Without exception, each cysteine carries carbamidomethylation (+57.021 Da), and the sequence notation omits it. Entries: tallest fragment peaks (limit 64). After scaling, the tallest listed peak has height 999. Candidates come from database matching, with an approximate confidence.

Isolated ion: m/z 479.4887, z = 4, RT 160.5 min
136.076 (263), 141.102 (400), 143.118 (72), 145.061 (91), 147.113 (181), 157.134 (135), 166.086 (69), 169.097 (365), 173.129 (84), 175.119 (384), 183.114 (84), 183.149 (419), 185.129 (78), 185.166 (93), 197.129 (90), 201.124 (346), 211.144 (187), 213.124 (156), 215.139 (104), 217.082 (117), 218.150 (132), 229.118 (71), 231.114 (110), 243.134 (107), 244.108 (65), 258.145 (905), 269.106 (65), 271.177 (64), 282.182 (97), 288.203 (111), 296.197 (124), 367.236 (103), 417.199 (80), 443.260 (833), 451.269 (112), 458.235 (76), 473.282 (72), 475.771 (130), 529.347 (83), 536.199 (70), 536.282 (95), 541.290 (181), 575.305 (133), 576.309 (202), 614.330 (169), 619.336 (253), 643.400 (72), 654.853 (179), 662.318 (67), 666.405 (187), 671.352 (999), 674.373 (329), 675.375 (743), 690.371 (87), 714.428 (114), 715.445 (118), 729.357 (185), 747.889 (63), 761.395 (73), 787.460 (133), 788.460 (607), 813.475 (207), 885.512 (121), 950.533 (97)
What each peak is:
m/z 175.12: y1
m/z 271.18: y2-17
m/z 288.20: y2
m/z 475.77: y7^2
m/z 529.35: y4
m/z 536.20: b5
m/z 541.29: y8^2
m/z 619.34: y10^2
m/z 654.85: y11^2
m/z 666.41: y5
m/z 690.37: y12^2
m/z 747.89: y13^2
m/z 813.48: y6
m/z 950.53: y7
Match: FGDTDAAGVMHFHQLLR (99%)
Chemical formula: C85H127N25O24S; Monoisotopic mass: 1913.9207 Da; Mass error: +2.6 ppm; Share of listed intensity explained: 17%; Neutral mass: 1913.926 Da; Order taken from the database: F1-T4, G8-V9, Q14-L15

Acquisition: Digest: trypsin. Measured on Q Exactive (HCD).